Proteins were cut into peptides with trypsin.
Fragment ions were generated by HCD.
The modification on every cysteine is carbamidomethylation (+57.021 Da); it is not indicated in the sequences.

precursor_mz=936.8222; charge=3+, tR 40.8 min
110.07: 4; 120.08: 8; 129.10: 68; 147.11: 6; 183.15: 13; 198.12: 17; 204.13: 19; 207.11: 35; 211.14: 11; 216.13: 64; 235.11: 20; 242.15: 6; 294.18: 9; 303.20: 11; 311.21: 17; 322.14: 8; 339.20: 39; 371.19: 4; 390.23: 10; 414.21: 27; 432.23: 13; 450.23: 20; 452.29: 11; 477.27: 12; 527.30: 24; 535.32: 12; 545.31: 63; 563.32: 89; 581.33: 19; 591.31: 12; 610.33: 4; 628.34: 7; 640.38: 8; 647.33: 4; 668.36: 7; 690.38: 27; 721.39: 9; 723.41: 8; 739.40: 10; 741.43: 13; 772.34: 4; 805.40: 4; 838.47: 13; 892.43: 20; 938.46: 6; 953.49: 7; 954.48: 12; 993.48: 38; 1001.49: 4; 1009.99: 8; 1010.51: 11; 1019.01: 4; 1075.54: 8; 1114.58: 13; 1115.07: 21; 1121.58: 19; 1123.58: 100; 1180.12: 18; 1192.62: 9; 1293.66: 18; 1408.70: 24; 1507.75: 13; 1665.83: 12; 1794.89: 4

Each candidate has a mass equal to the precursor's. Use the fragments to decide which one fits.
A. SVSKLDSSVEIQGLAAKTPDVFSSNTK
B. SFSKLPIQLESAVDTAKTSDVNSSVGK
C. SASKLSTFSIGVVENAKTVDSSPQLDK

Option B. Match counts for b and y ions: 2 for A, 25 for B and 1 for C.

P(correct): 0.99
Peak identities: 120.08 -> F immonium; 129.10 -> y1-H2O; 147.11 -> y1; 183.15 -> LP-CO internal; 198.12 -> SK-H2O internal; 204.13 -> y2; 207.11 -> a2; 211.14 -> LP internal; 216.13 -> SK internal; 235.11 -> b2; 242.15 -> IQ internal; 303.20 -> y3; 322.14 -> b3; 339.20 -> PIQ internal; 371.19 -> QLE internal; 390.23 -> y4; 432.23 -> b4-H2O; 450.23 -> b4; 452.29 -> LPIQ internal; 477.27 -> y5; 535.32 -> a5; 545.31 -> b5-H2O; 563.32 -> b5; 581.33 -> PIQLE internal; 591.31 -> y6; 647.33 -> y13^2; 668.36 -> PIQLES internal; 690.38 -> y7; 805.40 -> y8; 892.43 -> y9; 954.48 -> y19^2; 993.48 -> y10; 1009.99 -> y20-NH3^2; 1114.58 -> y22-H2O^2; 1115.07 -> y22-NH3^2; 1121.58 -> y11; 1123.58 -> y22^2; 1180.12 -> y23^2; 1192.62 -> y12; 1293.66 -> y13; 1408.70 -> y14; 1507.75 -> y15; 1665.83 -> y17; 1794.89 -> y18